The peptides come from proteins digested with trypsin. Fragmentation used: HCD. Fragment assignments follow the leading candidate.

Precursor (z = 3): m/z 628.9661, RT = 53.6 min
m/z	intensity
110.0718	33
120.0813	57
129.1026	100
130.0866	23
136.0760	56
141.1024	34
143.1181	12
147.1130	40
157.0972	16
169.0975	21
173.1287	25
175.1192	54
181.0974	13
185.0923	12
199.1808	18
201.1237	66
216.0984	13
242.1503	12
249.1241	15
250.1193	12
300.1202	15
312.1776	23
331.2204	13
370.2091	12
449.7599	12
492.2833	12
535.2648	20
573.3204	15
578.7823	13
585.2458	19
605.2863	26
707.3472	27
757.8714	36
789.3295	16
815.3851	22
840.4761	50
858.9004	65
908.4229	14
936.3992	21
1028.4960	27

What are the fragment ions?
141.1024	a2
169.0975	b2
175.1192	y1
300.1202	internal PSD
331.2204	y2
535.2648	y8 2+
578.7823	y9 2+
605.2863	y16 3+
707.3472	y12 2+
757.8714	y13 2+
815.3851	y14 2+
858.9004	y15 2+

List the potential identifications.
APSDTGSLSPPWDQDRR (prob. 99%)